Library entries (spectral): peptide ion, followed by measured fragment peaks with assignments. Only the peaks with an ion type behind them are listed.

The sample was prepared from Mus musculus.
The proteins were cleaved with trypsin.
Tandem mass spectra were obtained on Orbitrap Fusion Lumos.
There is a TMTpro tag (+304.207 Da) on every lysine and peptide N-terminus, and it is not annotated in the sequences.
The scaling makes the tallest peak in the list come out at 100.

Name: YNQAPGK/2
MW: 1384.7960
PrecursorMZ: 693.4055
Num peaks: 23
243.1085 2 NQ internal
305.2140 13 cleaved tag
314.1457 1 NQA internal
440.2825 11 a1+
451.3193 12 y1+
468.2770 20 b1+
508.3410 6 y2+
554.3256 2 a2+
582.3199 16 b2+
587.3823 1 y3-H2O+
605.3933 100 y3+
676.4307 24 y4+
682.3834 11 a3+
710.3787 40 b3+
753.4205 13 a4+
763.4087 2 b4-H2O+
764.3899 3 b4-NH3+
781.4147 49 b4+
787.4626 4 y5-NH3+
804.4886 4 y5+
901.5042 1 y6-NH3+
918.5302 9 y6+
935.4890 2 b6+
Reliability: very strong

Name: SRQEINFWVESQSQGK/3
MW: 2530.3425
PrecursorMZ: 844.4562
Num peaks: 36
120.0805 11 Imm-F
159.0912 55 Imm-W
216.0970 15 SQ internal
229.1185 6 VE internal
305.2139 29 cleaved tag
403.2280 8 b4++
451.3191 48 y1+
508.3408 100 y2+
618.3875 10 y3-H2O+
619.3732 22 y3-NH3+
636.3992 31 y3+
723.4313 67 y4+
788.4177 13 b4-NH3+
805.4468 14 b4+
834.4622 16 y5-NH3+
838.7819 7 precursor-NH3+++
851.4899 14 y5+
901.5059 7 b5-NH3+
918.5338 8 b5+
938.5201 27 y6+
1015.5465 8 b6-NH3+
1032.5734 61 b6+
1049.5571 7 y7-H2O+
1067.5631 26 y7+
1151.6476 83 a7+
1162.6115 10 b7-NH3+
1166.6278 9 y8+
1179.6395 94 b7+
1337.7284 48 a8+
1365.7217 64 b8+
1436.7905 19 a9+
1464.7878 30 b9+
1593.8311 45 b10+
1662.8475 7 b11-H2O+
1680.8636 10 b11+
1808.9191 7 b12+
Reliability: very strong